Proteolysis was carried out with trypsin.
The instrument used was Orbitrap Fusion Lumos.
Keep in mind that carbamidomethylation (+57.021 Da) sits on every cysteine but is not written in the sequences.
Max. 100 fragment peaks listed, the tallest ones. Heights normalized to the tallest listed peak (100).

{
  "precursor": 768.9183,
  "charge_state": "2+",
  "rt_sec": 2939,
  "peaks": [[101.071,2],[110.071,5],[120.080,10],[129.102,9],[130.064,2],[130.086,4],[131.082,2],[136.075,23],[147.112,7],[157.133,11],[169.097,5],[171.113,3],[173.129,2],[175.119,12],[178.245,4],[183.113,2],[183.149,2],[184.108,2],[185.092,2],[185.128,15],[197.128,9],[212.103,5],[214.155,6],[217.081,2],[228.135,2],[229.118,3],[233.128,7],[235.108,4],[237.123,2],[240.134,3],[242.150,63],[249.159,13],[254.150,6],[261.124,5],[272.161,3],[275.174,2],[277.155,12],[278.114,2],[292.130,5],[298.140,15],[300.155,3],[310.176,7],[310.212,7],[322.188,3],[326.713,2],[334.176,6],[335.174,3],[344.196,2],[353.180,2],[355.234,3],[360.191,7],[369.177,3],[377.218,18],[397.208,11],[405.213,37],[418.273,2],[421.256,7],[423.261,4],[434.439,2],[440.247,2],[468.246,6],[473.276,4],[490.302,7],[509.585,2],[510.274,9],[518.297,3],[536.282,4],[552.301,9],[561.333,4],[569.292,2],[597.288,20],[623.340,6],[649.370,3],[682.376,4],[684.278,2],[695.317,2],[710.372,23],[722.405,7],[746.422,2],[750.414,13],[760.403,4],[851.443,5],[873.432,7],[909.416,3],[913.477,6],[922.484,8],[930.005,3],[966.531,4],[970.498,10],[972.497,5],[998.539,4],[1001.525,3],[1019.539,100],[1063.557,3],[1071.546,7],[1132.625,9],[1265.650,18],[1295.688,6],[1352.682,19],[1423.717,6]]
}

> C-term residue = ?
Lysine, written K.

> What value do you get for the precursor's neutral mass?
1535.822 Da = 2 × (m/z − 1.00728).

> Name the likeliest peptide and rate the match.
GAIYIPAEVAELYK
How sure: 99%
Next best: none close

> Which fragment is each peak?
ion	m/z
a2	101.071
y1-H2O	129.102
y1-NH3	130.086
Y immonium	136.075
y1	147.112
internal AI-CO	157.133
internal PA	169.097
internal VA	171.113
internal AI	185.128
a3	214.155
internal EV	229.118
b3	242.150
internal IY-CO	249.159
internal IY	277.155
internal PAE	298.140
internal AEV	300.155
y2	310.176
a4	377.218
internal PAEV	397.208
b4	405.213
y3	423.261
internal PAEVA	468.246
a5	490.302
y9^2+	510.274
b5	518.297
y4	552.301
internal PAEVAE	597.288
y5	623.340
y6	722.405
precursor-NH3^2+	760.403
y7	851.443
y8	922.484
y9-H2O	1001.525
y9	1019.539
y10	1132.625
y11	1295.688

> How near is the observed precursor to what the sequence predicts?
Theory gives m/z 768.9190; the error is then -1.0 ppm.

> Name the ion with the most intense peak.
At m/z 1019.539: y9, corresponding to the last 9 residues (PAEVAELYK), charge 1+.

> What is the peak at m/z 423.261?
Assignment for m/z 423.261: y3, i.e. the last 3 residues (LYK), charge 1+.

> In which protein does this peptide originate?
Secretion protein (PI172_1733, A0AAD1BKM5), residues 47 to 60 (shared; other genes: 11).